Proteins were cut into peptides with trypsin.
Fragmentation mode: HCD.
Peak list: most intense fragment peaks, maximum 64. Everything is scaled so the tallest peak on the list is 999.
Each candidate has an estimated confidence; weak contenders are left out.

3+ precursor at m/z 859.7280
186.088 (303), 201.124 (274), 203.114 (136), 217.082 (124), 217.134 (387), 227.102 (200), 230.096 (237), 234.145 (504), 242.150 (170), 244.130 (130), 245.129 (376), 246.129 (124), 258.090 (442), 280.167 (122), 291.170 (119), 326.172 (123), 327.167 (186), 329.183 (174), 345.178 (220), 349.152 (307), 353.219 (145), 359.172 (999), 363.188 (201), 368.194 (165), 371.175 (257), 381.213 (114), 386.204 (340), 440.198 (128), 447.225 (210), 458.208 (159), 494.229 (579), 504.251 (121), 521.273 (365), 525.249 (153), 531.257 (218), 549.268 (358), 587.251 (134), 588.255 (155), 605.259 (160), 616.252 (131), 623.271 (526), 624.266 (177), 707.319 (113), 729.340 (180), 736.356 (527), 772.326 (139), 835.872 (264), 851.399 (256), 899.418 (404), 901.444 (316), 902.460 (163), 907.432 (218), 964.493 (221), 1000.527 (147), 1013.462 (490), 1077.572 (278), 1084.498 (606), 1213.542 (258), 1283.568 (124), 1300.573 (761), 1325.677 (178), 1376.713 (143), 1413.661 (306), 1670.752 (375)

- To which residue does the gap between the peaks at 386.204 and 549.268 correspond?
  The spacing of 163.064 matches tyrosine (Y), whose residue mass is 163.063.

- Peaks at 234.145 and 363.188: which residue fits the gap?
  The match is glutamate (E): gap 129.043, residue mass 129.043.

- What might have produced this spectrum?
  SLQGYPFNPC[Carbamidomethyl]LSEANYLEMESK
Confidence: high

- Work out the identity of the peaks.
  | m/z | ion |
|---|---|
| 186.088 | internal QG |
| 201.124 | b2 |
| 217.082 | internal SE |
| 217.134 | internal PF-CO |
| 230.096 | internal PC[Carbamidomethyl]-CO |
| 234.145 | y2 |
| 242.150 | internal LQ |
| 245.129 | internal PF |
| 258.090 | internal PC[Carbamidomethyl] |
| 329.183 | b3 |
| 345.178 | y3-H2O |
| 349.152 | internal QGY |
| 359.172 | internal PFN |
| 363.188 | y3 |
| 368.194 | b4-H2O |
| 371.175 | internal PC[Carbamidomethyl]L |
| 386.204 | b4 |
| 458.208 | internal PC[Carbamidomethyl]LS |
| 494.229 | y4 |
| 521.273 | a5 |
| 531.257 | b5-H2O |
| 549.268 | b5 |
| 587.251 | internal PC[Carbamidomethyl]LSE |
| 605.259 | y5-H2O |
| 616.252 | internal PFNPC[Carbamidomethyl] |
| 623.271 | y5 |
| 729.340 | internal PFNPC[Carbamidomethyl]L |
| 736.356 | y6 |
| 835.872 | y14++ |
| 899.418 | y7 |
| 907.432 | b8 |
| 1013.462 | y8 |
| 1084.498 | y9 |
| 1213.542 | y10 |
| 1300.573 | y11 |
| 1413.661 | y12 |
| 1670.752 | y14 |
Further peaks fit a co-eluting peptide: TAAVDALLIEQFNTGR/2 at m/z 859.96, with b3 244.130, y7 851.399, y9 1077.572, y12 1376.713